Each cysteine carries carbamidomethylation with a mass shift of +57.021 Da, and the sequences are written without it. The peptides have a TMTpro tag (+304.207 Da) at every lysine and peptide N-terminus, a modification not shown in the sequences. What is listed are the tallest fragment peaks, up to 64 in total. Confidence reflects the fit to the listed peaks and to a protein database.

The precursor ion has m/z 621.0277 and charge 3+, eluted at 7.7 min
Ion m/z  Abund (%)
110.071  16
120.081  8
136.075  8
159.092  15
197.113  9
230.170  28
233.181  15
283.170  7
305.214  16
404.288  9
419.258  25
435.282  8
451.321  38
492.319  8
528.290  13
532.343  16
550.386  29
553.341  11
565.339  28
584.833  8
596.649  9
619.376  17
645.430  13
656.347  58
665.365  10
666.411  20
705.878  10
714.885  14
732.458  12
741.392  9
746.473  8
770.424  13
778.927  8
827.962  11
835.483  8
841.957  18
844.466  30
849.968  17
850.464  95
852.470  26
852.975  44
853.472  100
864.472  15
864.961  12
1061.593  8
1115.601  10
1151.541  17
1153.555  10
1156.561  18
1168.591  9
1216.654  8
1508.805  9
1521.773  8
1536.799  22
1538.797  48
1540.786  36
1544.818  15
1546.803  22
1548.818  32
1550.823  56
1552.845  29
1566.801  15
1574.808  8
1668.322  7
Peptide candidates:
1. NILTSNNIDVK and a sodium ion in place of a proton (+21.982 Da), position not fixed by the fragments (confidence 0.40)
Annotated peaks: 305.214 [intact tag], 419.258 [b1], 451.321 [y1], 532.343 [b2], 550.386 [y2], 645.430 [b3], 665.365 [y9^2+], 746.473 [b4], 1061.593 [b7], 1115.601 [y7], 1216.654 [y8]

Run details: The sample under study is from Homo sapiens. Experimental condition: run type: fraction series; material: spinal cord tissue; extract: high-pH reversed-phase peptide fraction; fraction: 05. The proteins had been digested by trypsin. The peptide ions were fragmented by HCD; the mass spectrometer was Orbitrap Astral.